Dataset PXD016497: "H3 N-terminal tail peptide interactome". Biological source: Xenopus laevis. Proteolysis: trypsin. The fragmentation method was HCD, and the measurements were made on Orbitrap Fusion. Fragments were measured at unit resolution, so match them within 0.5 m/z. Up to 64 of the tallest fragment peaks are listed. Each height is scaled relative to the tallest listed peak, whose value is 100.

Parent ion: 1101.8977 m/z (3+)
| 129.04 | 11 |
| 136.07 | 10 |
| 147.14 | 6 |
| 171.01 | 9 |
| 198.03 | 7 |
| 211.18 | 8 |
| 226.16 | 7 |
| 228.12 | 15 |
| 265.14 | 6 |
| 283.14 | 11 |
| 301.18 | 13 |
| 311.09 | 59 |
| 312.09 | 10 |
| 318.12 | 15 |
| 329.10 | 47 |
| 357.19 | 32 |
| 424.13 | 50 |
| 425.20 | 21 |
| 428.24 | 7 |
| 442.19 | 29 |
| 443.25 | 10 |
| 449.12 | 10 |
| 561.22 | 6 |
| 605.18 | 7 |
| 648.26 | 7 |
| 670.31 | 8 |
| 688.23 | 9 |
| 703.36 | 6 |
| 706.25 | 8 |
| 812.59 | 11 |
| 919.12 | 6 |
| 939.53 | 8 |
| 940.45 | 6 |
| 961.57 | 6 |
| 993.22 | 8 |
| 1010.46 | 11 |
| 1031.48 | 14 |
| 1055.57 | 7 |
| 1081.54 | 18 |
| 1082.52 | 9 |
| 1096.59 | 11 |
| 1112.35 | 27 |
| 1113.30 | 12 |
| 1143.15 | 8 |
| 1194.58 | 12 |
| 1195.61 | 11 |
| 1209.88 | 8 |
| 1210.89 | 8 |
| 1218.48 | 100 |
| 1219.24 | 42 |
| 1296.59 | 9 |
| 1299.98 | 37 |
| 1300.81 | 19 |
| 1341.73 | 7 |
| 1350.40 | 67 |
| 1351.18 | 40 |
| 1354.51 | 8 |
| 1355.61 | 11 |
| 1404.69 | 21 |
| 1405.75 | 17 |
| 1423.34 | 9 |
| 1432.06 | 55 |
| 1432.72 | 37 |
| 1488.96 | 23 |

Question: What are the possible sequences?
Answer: (ac)-AGGTLYTYPDNWRAYKPLIAAQYSGFPIK [almost certain, 99%]

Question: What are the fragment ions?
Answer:
* 147.14 = y1+
* 357.19 = y3+
* 561.22 = y5+
* 648.26 = y6+
* 939.53 = y8+
* 1010.46 = y9+
* 1081.54 = y10+
* 1194.58 = y11+
* 1404.69 = y13+
* 1218.48 = y21++
* 812.59 = y21+++
* 1299.98 = y22++
* 1350.40 = y23++
* 1432.06 = y24++
* 171.01 = b2+
* 228.12 = b3+
* 329.10 = b4+
* 442.19 = b5+
* 605.18 = b6+
* 706.25 = b7+
* 129.04 = y1-H2O+
* 311.09 = b4-H2O+
* 424.13 = b5-H2O+
* 688.23 = b7-H2O+
* 301.18 = a4+
* 1112.35 = y19++ or b19++
* 136.07 = immonium Y
* 443.25 = b5+ 13C
* 940.45 = y8+ 13C
* 1082.52 = y10+ 13C
* 1195.61 = y11+ 13C
* 1405.75 = y13+ 13C

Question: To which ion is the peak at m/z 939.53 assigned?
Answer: It is y8+ at m/z 939.53: the last 8 residues (QYSGFPIK), charge 1+.

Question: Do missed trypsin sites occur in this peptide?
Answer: 1 missed: after R13.